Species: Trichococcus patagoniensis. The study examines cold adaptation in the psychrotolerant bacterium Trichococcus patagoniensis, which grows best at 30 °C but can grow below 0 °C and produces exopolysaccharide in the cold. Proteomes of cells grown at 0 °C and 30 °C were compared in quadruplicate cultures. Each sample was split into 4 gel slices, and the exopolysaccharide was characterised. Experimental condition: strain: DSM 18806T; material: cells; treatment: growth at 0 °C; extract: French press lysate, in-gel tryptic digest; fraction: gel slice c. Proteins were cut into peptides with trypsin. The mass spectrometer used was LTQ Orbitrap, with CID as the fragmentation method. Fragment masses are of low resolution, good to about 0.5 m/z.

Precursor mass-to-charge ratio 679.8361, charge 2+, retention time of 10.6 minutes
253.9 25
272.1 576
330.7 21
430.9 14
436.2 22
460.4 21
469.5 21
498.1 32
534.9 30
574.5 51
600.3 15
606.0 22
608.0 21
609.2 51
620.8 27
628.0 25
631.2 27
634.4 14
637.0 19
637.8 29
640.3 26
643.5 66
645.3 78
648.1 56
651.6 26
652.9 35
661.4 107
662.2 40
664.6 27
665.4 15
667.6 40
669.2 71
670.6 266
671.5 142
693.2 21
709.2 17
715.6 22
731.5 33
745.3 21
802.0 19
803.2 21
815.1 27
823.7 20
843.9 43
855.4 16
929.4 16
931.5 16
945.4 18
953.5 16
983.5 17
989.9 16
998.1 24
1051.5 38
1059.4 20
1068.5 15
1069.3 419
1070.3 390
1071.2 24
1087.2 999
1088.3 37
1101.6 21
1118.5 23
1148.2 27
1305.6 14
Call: QEEKTDQIDPR (confidence 0.65); else anything else (confidence 0.35)
Precursor neutral mass: 1357.658 Da
Ion assignments: 272.1 = y2, 1101.6 = y9, 1087.2 = b9, 498.1 = b4-NH3, 1069.3 = b9-H2O, 670.6 = p-H2O^2, 1088.3 = b9 M+1